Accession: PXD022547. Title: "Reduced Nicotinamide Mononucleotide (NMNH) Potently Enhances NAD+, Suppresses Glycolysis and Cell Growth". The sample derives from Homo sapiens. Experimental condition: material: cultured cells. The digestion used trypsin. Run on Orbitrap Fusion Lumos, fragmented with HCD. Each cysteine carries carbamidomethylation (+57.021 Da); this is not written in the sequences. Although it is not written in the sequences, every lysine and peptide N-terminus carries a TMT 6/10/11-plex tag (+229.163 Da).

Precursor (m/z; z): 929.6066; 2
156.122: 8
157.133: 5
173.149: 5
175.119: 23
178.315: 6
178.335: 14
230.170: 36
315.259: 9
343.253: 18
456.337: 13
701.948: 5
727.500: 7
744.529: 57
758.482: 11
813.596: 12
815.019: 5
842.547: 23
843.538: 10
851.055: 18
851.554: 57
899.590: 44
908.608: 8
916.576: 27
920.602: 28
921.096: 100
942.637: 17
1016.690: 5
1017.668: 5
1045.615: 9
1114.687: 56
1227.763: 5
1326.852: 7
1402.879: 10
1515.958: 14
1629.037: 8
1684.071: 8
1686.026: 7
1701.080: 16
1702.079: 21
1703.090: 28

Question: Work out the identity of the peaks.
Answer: 175.12 (y1) | 230.17 (tag ion) | 315.26 (a1) | 343.25 (b1) | 456.34 (b2) | 701.95 (y8²⁺) | 727.50 (y4-NH3) | 744.53 (y4) | 758.48 (y9²⁺) | 813.60 (b3) | 842.55 (b9²⁺) | 916.58 (y6) | 920.60 (p-H2O²⁺) | 921.10 (p-NH3²⁺) | 942.64 (b4) | 1045.62 (y7) | 1114.69 (b6) | 1227.76 (b7) | 1326.85 (b8) | 1402.88 (y8) | 1515.96 (y9)

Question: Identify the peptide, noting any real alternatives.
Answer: LIKEGDIVKR, 99%